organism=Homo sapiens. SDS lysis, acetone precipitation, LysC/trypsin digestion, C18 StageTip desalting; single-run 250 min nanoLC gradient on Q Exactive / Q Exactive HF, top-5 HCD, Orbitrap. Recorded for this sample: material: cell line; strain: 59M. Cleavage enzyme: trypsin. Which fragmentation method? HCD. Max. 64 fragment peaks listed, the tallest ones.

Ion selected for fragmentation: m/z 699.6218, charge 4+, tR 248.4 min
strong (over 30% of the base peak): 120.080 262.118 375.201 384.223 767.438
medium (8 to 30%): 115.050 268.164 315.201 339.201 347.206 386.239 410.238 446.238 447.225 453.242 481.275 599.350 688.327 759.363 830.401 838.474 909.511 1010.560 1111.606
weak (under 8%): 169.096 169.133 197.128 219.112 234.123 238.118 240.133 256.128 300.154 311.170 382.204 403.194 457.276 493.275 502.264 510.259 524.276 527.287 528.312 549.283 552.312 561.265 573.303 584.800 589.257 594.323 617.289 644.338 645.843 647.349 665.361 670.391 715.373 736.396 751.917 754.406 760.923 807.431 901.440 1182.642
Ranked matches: {"[+43.0058]-AFLADPSAFVAAAPVAAATTAAPAAAAAPAK": "99%"}
Molecular formula: C127H199N33O38 | Calculated mass: 2794.4654 Da | Explained intensity: 81% | Bonds covered: 18 of 30
Marked peaks:
y3+	315.201
y4+	386.239
y5+	457.276
y6+	528.312
y7+	599.350
y8+	670.391
y9+	767.438
y9++	384.223
y10+	838.474
y11+	909.511
y12+	1010.560
y13+	1111.606
y14+	1182.642
y18++	760.923
b1+	115.050
b2+	262.118
b3+	375.201
b4+	446.238
b5+	561.265
y18-H2O++	751.917
a2+	234.123
a3+	347.206
int(AP)	169.096
int(PV-CO)	169.133
int(PV)	197.128
int(AF)	219.112
int(PSA-H2O)	238.118
int(AAP)	240.133
int(PSA)	256.128
int(APV)	268.164
int(LAD)	300.154
int(AAAP)	311.170
int(AAPV)	339.201
int(PAAAA)	382.204
int(PSAF)	403.194
int(PVAAA)	410.238
int(FLAD)	447.225
int(PAAAAA)	453.242
int(PSAFV)	502.264
int(PSAFVA)	573.303
imm. F	120.080